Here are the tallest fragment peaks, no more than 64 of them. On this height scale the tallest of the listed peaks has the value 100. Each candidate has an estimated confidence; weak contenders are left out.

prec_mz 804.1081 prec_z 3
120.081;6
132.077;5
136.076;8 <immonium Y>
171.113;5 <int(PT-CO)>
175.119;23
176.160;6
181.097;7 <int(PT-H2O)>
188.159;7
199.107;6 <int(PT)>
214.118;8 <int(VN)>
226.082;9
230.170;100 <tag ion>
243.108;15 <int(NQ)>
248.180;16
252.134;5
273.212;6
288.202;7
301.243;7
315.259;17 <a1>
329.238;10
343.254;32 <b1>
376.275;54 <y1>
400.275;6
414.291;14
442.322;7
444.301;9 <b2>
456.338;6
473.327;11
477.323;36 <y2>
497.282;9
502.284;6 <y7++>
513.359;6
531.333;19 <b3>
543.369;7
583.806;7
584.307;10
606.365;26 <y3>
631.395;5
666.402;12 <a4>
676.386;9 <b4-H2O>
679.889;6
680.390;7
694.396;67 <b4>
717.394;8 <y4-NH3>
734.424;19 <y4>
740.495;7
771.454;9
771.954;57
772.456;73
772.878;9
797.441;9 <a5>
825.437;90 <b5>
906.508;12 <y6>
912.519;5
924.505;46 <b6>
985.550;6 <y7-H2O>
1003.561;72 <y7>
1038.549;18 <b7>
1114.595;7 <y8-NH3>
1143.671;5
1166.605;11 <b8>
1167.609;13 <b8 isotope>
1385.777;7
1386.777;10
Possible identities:
1. [+229.1629]-ITSYMVNQLQPTAQETK[+229.1629] [confident]
Calculated monoisotopic mass: 2409.2979 Da; Precursor mass error: +1.9 ppm; Bonds covered: 14 of 16; Observed mass: 2409.302 Da

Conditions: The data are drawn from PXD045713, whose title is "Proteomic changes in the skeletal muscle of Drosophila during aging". The sample material stems from Drosophila melanogaster. Sample conditions: run type: fraction series; strain: w1118; material: thorax (skeletal muscle), male; mixed conditions: age 1 week and 8 weeks; fraction: 6. The sample was digested using trypsin. Run on Orbitrap Fusion, fragmented with HCD.